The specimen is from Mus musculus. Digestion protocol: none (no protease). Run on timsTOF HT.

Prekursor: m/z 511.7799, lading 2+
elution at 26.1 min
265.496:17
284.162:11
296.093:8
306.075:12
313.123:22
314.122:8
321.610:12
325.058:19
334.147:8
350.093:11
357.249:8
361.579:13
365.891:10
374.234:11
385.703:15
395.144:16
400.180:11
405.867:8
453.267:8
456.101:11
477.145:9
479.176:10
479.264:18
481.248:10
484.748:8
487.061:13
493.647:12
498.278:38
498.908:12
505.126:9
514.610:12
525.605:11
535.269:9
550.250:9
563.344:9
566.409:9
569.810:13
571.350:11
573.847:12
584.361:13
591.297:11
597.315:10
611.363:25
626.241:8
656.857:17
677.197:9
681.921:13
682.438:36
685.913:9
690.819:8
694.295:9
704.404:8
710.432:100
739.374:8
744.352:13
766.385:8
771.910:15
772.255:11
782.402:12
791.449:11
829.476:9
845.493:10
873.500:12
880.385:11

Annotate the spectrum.
313.12 = y(2) +YM, 498.28 = b(5), 611.36 = b(6) +I, 710.43 = b(7) +V, 873.50 = b(8) +Y, 481.25 = b(5)-NH3, 682.44 = a(7)

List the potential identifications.
RGVNAIVYM
Confidence: fairly confident, 95%
Other candidates: none close

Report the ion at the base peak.
The ion at m/z 710.432 is b(7), corresponding to the first 7 residues (RGVNAIV), charge 1+.

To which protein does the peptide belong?
ADP-ribosylation factor-like protein 8B (Arl8b, Q9CQW2), residues 87 to 95.

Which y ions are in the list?
y2.

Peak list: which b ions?
b5, b6, b7 and b8.